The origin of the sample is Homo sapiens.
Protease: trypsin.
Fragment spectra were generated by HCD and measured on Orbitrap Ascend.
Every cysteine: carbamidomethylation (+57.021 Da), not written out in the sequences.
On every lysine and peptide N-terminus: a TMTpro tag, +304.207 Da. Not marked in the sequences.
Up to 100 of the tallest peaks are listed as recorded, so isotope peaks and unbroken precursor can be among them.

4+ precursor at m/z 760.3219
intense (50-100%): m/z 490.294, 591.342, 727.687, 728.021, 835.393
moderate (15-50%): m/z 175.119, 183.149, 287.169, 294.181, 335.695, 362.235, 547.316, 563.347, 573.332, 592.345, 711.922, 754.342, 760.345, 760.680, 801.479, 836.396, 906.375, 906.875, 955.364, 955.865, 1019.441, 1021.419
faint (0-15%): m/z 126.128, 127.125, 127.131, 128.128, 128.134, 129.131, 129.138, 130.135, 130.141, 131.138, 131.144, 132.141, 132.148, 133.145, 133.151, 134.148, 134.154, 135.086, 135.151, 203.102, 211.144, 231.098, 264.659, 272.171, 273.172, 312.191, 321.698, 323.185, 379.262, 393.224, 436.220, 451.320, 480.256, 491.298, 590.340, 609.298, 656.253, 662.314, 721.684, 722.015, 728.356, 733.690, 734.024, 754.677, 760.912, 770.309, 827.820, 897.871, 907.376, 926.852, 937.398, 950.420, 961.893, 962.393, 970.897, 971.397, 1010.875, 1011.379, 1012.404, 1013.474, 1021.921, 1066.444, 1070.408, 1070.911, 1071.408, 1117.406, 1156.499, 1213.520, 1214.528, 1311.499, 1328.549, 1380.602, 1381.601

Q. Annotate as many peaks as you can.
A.
* 175.119 = y1
* 393.224 = y3
* 480.256 = y4
* 609.298 = y5
* 835.393 = y7
* 950.420 = y8
* 1311.499 = y11
* 656.253 = y11++
* 770.309 = y13++
* 827.820 = y14++
* 362.235 = b1
* 490.294 = b2
* 591.342 = b3
* 801.479 = b5
* 1019.441 = y9-H3PO4
* 1156.499 = y10-H3PO4
* 1213.520 = y11-H3PO4
* 1328.549 = y12-H3PO4
* 926.852 = y16-H3PO4++
* 955.364 = y17-H3PO4++
* 1070.408 = y19-H3PO4++
* 573.332 = b3-H2O
* 563.347 = a3
* 183.149 = PL-CO internal
* 203.102 = TE-CO internal
* 211.144 = PL internal
* 231.098 = TE internal
* 294.181 = TPL-H2O internal
* 312.191 = TPL internal
* 126.128 = reporter
* 127.125 = reporter
* 127.131 = reporter
* 128.128 = reporter
* 128.134 = reporter
* 129.131 = reporter
* 129.138 = reporter
* 130.135 = reporter
* 130.141 = reporter
* 131.138 = reporter
* 131.144 = reporter
* 132.141 = reporter
* 132.148 = reporter
* 133.145 = reporter
* 133.151 = reporter
* 134.148 = reporter
* 134.154 = reporter
* 135.151 = reporter
* 491.298 = b2 13C
* 592.345 = b3 13C
* 836.396 = y7 13C
* 955.865 = y17-H3PO4++ 13C
* 1070.911 = y19-H3PO4++ 13C
* 1071.408 = y19-H3PO4++ 13C2
* 1214.528 = y11-H3PO4 13C

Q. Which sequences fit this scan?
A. GQTPLTEGS[Phospho]EDLDGHS[Phospho]DPEESFAR
Reliability: near certain, 99%

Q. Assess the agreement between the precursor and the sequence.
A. m/z (calc) = 760.3211; error = +1.1 ppm.